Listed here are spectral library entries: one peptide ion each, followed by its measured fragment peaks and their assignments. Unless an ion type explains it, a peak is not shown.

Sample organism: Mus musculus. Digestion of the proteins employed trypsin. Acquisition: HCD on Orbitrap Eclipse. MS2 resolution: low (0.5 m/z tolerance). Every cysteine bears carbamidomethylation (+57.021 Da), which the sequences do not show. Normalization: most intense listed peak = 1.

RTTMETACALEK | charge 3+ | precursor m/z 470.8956
258.17 = 0.251 b2 or y2-18
276.19 = 0.213 y2
359.28 = 0.570 b3
360.12 = 0.144 b3 isotope
389.28 = 0.199 y3
460.41 = 0.290 y4
490.22 = 0.623 b4
491.32 = 0.148 b4 isotope
619.31 = 0.614 b5
620.49 = 1.000 y5
691.28 = 0.436 y6
692.26 = 0.206 y6 isotope
720.30 = 0.193 b6
792.46 = 0.335 y7
793.44 = 0.123 y7 isotope
921.48 = 0.109 y8
Estimated confidence: 99%

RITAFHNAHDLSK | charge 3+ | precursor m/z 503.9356
300.25 = 0.320 y5^2
392.91 = 0.088 y7^2
498.31 = 0.658 p-18^3
582.47 = 1.000 b10^2
589.48 = 0.757 b5
639.03 = 0.485 b11^2
784.63 = 0.281 y7
Estimated confidence: 99%